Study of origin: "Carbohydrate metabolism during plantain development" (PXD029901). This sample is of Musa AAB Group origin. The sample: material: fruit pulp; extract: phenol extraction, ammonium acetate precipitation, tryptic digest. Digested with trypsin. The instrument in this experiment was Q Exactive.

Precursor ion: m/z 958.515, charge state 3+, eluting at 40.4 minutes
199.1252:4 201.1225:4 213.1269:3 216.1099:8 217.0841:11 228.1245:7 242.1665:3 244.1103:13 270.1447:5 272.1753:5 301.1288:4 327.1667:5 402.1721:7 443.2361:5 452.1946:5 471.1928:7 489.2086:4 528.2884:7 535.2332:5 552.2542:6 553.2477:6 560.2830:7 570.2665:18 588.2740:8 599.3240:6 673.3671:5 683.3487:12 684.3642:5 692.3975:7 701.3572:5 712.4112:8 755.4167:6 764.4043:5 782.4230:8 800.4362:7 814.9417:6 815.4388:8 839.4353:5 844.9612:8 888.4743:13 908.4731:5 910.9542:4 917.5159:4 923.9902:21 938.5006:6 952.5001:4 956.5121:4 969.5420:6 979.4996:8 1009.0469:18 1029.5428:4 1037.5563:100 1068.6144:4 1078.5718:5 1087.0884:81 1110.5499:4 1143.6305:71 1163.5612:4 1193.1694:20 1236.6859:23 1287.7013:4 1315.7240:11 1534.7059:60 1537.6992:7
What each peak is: 201.12 = internal IS, 216.11 = a2, 244.11 = b2, 301.13 = b3, 402.17 = b4, 471.19 = b5-H2O, 489.21 = b5, 560.28 = a6, 570.27 = b6-H2O, 588.27 = b6, 673.37 = a7, 683.35 = b7-H2O, 701.36 = b7, 782.42 = b8-H2O, 800.44 = b8, 839.44 = b9-H2O, 844.96 = y15^2+, 888.47 = y16^2+, 917.52 = y8, 923.99 = y17^2+, 938.50 = b10-H2O, 952.50 = prec-H2O^3+, 956.51 = b10, 1009.05 = y19^2+, 1037.56 = y20^2+, 1078.57 = y21-NH3^2+, 1087.09 = y21^2+, 1143.63 = y22^2+, 1193.17 = y23^2+, 1236.69 = y24^2+, 1315.72 = y26^2+
Call: GWGTSVIVGVAASGQEISTRPFQLVTGR
Conf.: 0.90
Theoretical neutral mass: 2872.5195 Da
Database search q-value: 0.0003
Measured neutral mass: 2872.523 Da
Stretches of unproven order: G1-W2, G14-R20, P21-R28